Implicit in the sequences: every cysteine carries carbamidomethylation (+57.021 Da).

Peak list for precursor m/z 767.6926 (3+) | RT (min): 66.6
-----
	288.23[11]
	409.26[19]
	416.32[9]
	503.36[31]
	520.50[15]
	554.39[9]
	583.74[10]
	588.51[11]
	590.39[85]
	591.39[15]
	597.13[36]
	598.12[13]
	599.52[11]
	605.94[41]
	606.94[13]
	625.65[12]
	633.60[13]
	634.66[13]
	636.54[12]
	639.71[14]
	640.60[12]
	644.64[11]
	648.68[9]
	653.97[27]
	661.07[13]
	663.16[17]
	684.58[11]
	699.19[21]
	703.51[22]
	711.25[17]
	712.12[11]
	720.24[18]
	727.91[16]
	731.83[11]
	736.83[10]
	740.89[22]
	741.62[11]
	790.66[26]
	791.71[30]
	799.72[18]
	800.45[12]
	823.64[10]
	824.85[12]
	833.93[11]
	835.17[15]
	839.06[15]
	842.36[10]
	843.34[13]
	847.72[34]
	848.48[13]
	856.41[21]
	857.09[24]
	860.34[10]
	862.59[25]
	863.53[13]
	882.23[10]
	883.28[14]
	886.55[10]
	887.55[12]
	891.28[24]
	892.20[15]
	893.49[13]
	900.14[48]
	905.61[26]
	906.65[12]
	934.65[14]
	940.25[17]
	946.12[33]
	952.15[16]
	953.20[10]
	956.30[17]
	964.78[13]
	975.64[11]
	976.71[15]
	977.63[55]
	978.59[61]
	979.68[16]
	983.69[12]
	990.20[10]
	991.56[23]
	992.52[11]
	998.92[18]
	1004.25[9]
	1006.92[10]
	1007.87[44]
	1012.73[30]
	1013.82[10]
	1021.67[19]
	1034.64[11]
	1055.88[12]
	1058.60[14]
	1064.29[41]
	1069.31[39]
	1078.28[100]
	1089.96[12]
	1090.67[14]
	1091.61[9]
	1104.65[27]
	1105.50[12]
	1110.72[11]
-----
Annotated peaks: none made
Possible identities: unknown
Precursor neutral mass: 2300.056 Da

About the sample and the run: The study covers Mus musculus and Rattus norvegicus. The sample: material: brain membrane fraction; treatment: affinity purification with anti-NRX1-3; method: Orbitrap Elite, CID top10. Proteolytic enzyme: trypsin. Fragment tolerance: 0.5 m/z.